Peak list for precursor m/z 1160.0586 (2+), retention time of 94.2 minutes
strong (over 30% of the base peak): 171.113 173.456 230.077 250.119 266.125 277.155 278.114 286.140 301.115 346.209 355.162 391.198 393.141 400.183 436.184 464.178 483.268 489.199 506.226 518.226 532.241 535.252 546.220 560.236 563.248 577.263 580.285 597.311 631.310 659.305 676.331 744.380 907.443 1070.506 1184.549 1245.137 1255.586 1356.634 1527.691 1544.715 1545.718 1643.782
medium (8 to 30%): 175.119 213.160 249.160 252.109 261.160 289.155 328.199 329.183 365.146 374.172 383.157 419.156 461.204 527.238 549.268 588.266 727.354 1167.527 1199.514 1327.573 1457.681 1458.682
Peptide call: VADNYLVSTTANYYFNHQAK
Confidence in the match: 0.99
Other contenders: -
Molecular formula: C105H151N27O33
Calculated mass: 2318.0968 Da
Mass error: +2.5 ppm
Matched intensity: 73%
Cleavages seen: 16 of 19
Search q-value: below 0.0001
Measured neutral mass: 2318.103 Da
Order not fixed by the main ion series: V1-A2, Q18-K20
Peaks accounted for: y3 at 346.209 | y4 at 483.268 | y5 at 597.311 | y6 at 744.380 | y7 at 907.443 | y8 at 1070.506 | y9 at 1184.549 | y10 at 1255.586 | y11 at 1356.634 | y12 at 1457.681 | y13 at 1544.715 | y14 at 1643.782 | b2 at 171.113 | b3 at 286.140 | b4 at 400.183 | b5 at 563.248 | b6 at 676.331 | y3-H2O at 328.199 | y3-NH3 at 329.183 | y5-NH3 at 580.285 | y6-NH3 at 727.354 | y9-NH3 at 1167.527 | y13-NH3 at 1527.691 | b4-NH3 at 383.157 | b5-NH3 at 546.220 | b6-NH3 at 659.305 | a5 at 535.252 | int. LV at 213.160 | int. DN at 230.077 | int. YL-CO at 249.160 | int. NY-CO at 250.119 | int. NH at 252.109 | int. HQ at 266.125 | int. YL at 277.155 | int. NY at 278.114 | int. ADN at 301.115 | int. NYL at 391.198 | int. DNY at 393.141 | int. ADNY at 464.178 | int. DNYL at 506.226 | int. FNHQ at 527.238 | y12 isotope at 1458.682 | y13 isotope at 1545.718

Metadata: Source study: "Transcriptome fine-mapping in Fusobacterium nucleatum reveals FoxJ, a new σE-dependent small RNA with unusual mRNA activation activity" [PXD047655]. organism=Fusobacterium nucleatum subsp. nucleatum ATCC 23726. Recorded for this sample: strain: ATCC 23726; material: cells; genome: NZ_CP028109.1. The peptides come from proteins digested with trypsin. Mass spectrometer: Orbitrap Fusion. Fragmentation method: HCD.